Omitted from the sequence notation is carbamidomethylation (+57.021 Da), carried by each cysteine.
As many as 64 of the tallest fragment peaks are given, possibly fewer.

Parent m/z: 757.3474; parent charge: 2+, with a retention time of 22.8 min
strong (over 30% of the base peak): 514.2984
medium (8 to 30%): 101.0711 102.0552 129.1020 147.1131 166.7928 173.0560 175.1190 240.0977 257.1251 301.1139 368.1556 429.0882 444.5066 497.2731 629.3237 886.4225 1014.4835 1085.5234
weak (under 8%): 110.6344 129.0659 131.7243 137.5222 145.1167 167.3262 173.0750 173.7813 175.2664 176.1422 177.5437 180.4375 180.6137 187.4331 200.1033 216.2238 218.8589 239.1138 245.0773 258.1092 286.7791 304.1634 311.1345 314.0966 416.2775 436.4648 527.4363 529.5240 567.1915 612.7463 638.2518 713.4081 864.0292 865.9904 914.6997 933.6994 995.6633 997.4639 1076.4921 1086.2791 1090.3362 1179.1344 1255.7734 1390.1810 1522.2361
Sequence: (carb)-EQQAQQEDPIER (99%)
Modified residues: carbamylation on the N-terminus; Formula: C60H96N20O26; Theoretical neutral mass: 1512.6805 Da; Error: -0.1 ppm; Bond coverage: 9 of 11; From protein: Rab GTPase-activating protein 1 (RABGAP1, Q9Y3P9); Protein positions: 826-837; Protein's organism: Homo sapiens
Peak annotations:
  101.0711 immonium Q
  102.0552 immonium E
  173.0560 b1
  175.1190 y1
  200.1033 int QA
  240.0977 int QE-H2O
  245.0773 int ED
  257.1251 int QQ
  258.1092 int QE
  301.1139 b2
  304.1634 y2
  497.2731 y4-NH3
  514.2984 y4
  629.3237 y5
  886.4225 y7
  997.4639 y8-NH3
  1014.4835 y8
  1085.5234 y9

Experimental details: Taxonomy: Homo sapiens. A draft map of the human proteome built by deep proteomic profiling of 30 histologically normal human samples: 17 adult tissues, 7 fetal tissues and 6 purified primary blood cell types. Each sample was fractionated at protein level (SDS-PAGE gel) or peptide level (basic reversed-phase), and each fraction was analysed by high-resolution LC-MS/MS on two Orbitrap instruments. Recorded for this sample: clinical group: histologically normal; time: adult; material: adrenal gland; extract: basic reversed-phase peptide fractionation; method: basic reversed-phase fractionation, LTQ Orbitrap Velos; fraction: 22. Proteins were proteolysed with trypsin. The experiment used HCD for fragmentation.